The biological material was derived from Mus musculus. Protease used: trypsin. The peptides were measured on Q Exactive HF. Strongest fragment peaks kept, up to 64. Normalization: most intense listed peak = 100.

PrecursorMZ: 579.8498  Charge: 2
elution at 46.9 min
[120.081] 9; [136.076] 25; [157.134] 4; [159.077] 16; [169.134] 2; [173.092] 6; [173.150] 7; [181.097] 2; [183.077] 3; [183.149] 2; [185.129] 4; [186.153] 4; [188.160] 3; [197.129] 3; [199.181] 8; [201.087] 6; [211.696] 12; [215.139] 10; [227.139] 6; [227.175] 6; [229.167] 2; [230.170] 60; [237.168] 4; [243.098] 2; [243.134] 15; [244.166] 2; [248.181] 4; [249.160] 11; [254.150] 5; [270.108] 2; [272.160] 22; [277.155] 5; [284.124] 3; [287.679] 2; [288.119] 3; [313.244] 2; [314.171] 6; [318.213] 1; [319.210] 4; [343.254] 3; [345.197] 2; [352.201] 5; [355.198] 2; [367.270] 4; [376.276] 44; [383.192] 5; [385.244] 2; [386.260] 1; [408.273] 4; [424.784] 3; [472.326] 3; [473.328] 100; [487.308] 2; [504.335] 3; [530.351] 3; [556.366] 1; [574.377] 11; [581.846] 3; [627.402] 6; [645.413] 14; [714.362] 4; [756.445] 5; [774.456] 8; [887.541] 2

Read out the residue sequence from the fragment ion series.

Precursor m/z 579.8498, charge 2+, neutral mass 1157.685 Da.

y series from the C-terminal end, starting value H2O + H+ (19.018):
y1 376.276: +357.258 = K(+229.16)
y2 473.328: +97.052 = P
y3 574.377: +101.049 = T
y4 645.413: +71.036 = A
y5 774.456: +129.043 = E
y6 887.541: +113.085 = L/I
Intact peptide (MH+) less the final y ion: 271.15 = an unread stretch

The b ions, taken from the N-terminus, build up from a proton (1.007):
b2 159.077: +158.070 = a mass that would fit A + S, or G + T
b3 272.160: +113.083 = L/I
b4 385.244: +113.084 = L/I

Result: [gap 158.070]LLEATPK(+229.16), incomplete where a mass is shown. L is written for L/I.

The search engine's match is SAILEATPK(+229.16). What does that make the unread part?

158.070 = SA (calculated 158.069)
Its calculated mass is 1157.686 Da, and the precursor gives 1157.685.

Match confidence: almost certain
Marked peaks: int. AI-CO = 157.13 | b(2)+ = 159.08 | int. AT = 173.09 | int. EA-H2O = 183.08 | int. AI = 185.13 | int. IL-CO = 199.18 | int. EA = 201.09 | int. LE-CO = 215.14 | int. IL = 227.18 | cleaved tag = 230.17 | int. LE = 243.13 | a(3)+ = 244.17 | b(3)-H2O+ = 254.15 | b(3)+ = 272.16 | int. LEA = 314.17 | y(1)+ = 376.28 | b(4)+ = 385.24 | y(2)+ = 473.33 | y(3)-H2O+ = 556.37 | y(3)+ = 574.38 | y(4)-H2O+ = 627.40 | y(4)+ = 645.41 | y(5)-H2O+ = 756.45 | y(5)+ = 774.46 | y(6)+ = 887.54